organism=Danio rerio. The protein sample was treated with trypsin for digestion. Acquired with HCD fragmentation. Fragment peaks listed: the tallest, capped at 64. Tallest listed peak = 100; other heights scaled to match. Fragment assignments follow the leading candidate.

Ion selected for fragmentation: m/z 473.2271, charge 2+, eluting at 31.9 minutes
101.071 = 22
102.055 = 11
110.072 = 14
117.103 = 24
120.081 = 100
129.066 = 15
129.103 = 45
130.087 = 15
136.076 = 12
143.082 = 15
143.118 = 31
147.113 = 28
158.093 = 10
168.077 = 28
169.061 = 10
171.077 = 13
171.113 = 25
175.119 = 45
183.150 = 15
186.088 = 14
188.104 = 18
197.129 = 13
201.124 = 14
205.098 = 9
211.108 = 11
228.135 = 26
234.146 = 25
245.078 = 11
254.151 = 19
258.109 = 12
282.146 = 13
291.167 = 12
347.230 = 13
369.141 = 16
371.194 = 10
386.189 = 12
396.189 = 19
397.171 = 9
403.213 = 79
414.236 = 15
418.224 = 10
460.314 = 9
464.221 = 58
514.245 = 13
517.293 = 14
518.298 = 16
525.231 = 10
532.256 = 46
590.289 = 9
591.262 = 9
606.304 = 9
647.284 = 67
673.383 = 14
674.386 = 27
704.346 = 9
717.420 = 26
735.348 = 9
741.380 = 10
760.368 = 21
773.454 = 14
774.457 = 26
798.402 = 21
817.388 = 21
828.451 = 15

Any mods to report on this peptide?
The answer is no.

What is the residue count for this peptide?
It contains 8 residues.

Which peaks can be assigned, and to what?
175.12 y1 | 403.21 y3 | 532.26 y4 | 647.28 y5 | 760.37 y6 | 817.39 y7 | 186.09 b2 | 386.19 y3-NH3 | 514.25 y4-H2O | 168.08 b2-H2O | 169.06 b2-NH3 | 282.15 b3-NH3 | 396.19 b4-H2O | 397.17 b4-NH3 | 525.23 b5-H2O | 101.07 a1 | 158.09 a2 | 464.22 parent-H2O 2+ | 102.06 immonium E

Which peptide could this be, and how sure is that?
1) QGIDEPMR [very high]

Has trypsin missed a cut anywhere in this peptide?
Missed cleavages: none.

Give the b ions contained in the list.
b2.

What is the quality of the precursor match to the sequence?
Calc. m/z 473.2266, error +1.1 ppm.

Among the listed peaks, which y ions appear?
y1, y3, y4, y5, y6 and y7.